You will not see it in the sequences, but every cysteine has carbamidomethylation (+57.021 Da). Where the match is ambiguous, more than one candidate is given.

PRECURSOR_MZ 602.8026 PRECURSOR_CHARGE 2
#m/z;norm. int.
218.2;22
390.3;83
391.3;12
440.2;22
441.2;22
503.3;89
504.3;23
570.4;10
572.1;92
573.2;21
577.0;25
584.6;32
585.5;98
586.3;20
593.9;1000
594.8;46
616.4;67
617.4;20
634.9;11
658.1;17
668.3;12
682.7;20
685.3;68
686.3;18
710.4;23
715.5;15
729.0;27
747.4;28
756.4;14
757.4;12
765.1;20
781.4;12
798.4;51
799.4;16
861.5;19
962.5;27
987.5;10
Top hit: QNTNMLLGDAK (firm)
Chemical formula: C49H85N15O18S; Precursor mass error: -0.9 ppm; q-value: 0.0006; Organism: Magallana gigas; Measured neutral mass: 1203.591 Da; Order not shown by the fragments: Q1-N2, T3-N4, G8-D9, A10-K11
What each peak is:
- y2, 218.2
- y4, 390.3
- y5, 503.3
- y6, 616.4
- y7, 747.4
- y9, 962.5
- b9, 987.5
- b4-18, 440.2
- b4-17, 441.2
- b5-17, 572.1
- b6-17, 685.3
- b7-17, 798.4
- precursor-18^2, 593.9
- y4+i, 391.3
- y5+i, 504.3
- b5-17+i, 573.2
- y6+i, 617.4
- b6-17+i, 686.3
- b7-17+i, 799.4

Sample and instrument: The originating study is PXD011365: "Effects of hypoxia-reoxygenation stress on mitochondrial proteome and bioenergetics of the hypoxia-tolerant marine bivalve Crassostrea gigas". Material from Magallana gigas was analysed. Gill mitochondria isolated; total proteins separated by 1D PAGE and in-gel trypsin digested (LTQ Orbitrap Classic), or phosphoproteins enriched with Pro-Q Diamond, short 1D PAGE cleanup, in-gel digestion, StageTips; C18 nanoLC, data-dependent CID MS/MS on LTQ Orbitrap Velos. The proteins were cleaved with trypsin. Ions fragmented via CID. Expect fragment mass errors of up to 0.5 m/z.